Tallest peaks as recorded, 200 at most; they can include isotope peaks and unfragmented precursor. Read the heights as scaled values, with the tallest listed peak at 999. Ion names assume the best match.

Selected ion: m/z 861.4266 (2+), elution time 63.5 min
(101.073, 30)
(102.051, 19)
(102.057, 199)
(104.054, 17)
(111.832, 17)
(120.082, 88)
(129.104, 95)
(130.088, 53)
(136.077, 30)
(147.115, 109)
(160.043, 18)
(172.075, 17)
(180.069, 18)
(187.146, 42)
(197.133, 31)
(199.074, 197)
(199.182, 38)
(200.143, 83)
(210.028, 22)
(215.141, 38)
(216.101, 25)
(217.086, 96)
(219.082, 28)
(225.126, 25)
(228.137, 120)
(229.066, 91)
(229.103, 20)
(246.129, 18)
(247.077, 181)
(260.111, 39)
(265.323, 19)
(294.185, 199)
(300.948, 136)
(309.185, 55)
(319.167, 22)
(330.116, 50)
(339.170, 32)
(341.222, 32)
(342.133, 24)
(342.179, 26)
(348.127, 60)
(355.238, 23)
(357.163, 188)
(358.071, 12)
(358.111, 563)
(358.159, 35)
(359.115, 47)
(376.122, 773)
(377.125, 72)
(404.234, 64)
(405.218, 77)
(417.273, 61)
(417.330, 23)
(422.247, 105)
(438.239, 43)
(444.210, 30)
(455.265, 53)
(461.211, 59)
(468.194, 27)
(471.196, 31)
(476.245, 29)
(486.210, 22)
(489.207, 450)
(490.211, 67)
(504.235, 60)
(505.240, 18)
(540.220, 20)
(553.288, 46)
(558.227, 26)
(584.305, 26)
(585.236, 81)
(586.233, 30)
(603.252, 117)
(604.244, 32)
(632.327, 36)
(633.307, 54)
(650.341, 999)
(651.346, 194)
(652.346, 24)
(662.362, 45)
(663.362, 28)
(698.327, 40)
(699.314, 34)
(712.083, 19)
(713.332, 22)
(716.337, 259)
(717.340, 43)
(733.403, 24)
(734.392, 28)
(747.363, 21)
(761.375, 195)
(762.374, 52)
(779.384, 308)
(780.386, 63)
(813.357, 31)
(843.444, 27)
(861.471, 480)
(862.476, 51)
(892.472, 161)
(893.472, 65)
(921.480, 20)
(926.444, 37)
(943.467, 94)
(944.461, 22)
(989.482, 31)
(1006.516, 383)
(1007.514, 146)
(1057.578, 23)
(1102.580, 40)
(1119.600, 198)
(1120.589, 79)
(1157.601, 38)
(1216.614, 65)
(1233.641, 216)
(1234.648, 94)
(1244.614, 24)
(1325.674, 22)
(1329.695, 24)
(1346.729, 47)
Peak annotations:
mz,ion
147.115,y1+ +K
294.185,y2+ +F
422.247,y3+ +Q
553.288,y4+ +M
650.341,y5+ +P
779.384,y6+ +E
892.472,y7+ +I
1006.516,y8+ +N
1119.600,y9+ +L
1233.641,y10+ +N
1346.729,y11+ +L
247.077,b2+ +MS[+27.9949]
376.122,b3+ +E
489.207,b4+ +L
603.252,b5+ +N
716.337,b6+ +L
943.467,b8+ +NI
129.104,y1-H2O+
130.088,y1-NH3+
404.234,y3-H2O+
405.218,y3-NH3+
761.375,y6-H2O+
989.482,y8-NH3+
1102.580,y9-NH3+
1216.614,y10-NH3+
1329.695,y11-NH3+
229.066,b2-H2O+
358.111,b3-H2O+
471.196,b4-H2O+
585.236,b5-H2O+
698.327,b6-H2O+
699.314,b6-NH3+
813.357,b7-NH3+
926.444,b8-NH3+
219.082,a2+
348.127,a3+
461.211,a4+
200.143,internal LN-CO
228.137,internal LN
229.103,internal PM
260.111,internal MQ
341.222,internal LNL
342.179,internal NLN
357.163,internal PMQ
455.265,internal LNLN
486.210,internal EPMQ
504.235,internal PMQF
101.073,Imm-Q
102.057,Imm-E
104.054,Imm-M
120.082,Imm-F
359.115,b3-H2O+ iso1
377.125,b3+ iso1
490.211,b4+ iso1
505.240,internal PMQF iso1
651.346,y5+ iso1
652.346,y5+ iso2
717.340,b6+ iso1
762.374,y6-H2O+ iso1
780.386,y6+ iso1
893.472,y7+ iso1
1007.514,y8+ iso1
1234.648,y10+ iso1
Best candidate: MS[+27.9949]ELNLNIEPMQFK
Conf.: about even, 45%
Competing matches: [+27.9949]-MSELNLNIEPMQFK, about even, 45%
Same sequence; the site is what is uncertain.

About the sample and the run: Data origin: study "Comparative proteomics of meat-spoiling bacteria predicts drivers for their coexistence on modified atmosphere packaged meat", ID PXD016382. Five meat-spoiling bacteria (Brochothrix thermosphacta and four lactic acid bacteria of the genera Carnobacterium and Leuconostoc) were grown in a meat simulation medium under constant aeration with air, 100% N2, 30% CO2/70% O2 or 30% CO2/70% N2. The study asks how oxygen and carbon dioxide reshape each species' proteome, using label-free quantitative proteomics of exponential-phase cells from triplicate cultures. The peptides result from digestion with trypsin. Fragment spectra were generated by HCD and measured on Q Exactive HF-X.